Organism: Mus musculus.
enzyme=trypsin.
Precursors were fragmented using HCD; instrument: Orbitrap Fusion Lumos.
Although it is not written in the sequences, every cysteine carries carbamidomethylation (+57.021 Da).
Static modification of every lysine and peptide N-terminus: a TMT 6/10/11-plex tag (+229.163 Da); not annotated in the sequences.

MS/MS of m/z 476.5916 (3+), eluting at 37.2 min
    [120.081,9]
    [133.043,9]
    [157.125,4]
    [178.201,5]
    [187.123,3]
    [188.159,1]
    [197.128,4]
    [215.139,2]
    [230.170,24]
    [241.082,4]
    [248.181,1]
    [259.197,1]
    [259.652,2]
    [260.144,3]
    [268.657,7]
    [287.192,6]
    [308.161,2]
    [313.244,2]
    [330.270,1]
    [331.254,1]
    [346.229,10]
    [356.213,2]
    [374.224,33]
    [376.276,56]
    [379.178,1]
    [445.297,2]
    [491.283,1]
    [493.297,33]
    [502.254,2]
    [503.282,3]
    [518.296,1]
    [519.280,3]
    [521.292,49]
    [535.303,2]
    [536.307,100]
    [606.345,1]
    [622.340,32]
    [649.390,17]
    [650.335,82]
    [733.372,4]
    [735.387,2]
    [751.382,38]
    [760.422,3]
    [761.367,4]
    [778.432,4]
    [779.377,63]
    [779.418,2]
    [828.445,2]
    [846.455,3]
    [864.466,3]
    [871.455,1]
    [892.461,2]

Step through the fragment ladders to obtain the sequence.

Precursor record: m/z 476.5916 | charge 3+ | neutral mass 1426.753 Da.

y series read C-terminus first; origin at water plus a proton (19.018):
y1 376.276: +357.258 = K(+229.16)
y2 536.307: +160.031 = C(+57.02)
y3 649.390: +113.083 = L/I
y4 778.432: +129.042 = E
From: last y ion; to: whole peptide (MH+); difference: 649.33 = a stretch of undetermined residues

b-ion ladder, read starting at the N-terminus, from a single proton (1.007):
b1 287.192: +286.185 = G with the terminal +229.16
b2 374.224: +87.032 = S
b3 521.292: +147.068 = F
b4 650.335: +129.043 = E
b5 779.377: +129.042 = E
b6 892.461: +113.084 = L/I
Difference between MH+ less water and the last b ion: 517.29 = possibly C(+57.02) + K(+229.16)

The spectrum is assigned to GSFEELCK, calculated mass 1426.753 Da. Telling L from I takes more than these masses.

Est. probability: 99%
Fragment annotation:
376.276: y1+
536.307: y2+
268.657: y2++
649.390: y3+
778.432: y4+
287.192: b1+
374.224: b2+
521.292: b3+
650.335: b4+
779.377: b5+
892.461: b6+
518.296: y2-H2O+
519.280: y2-NH3+
260.144: y2-NH3++
760.422: y4-H2O+
356.213: b2-H2O+
503.282: b3-H2O+
761.367: b5-H2O+
259.197: a1+
346.229: a2+
493.297: a3+
622.340: a4+
751.382: a5+
864.466: a6+
120.081: imm(F)
133.043: imm(C(cam))
230.170: whole tag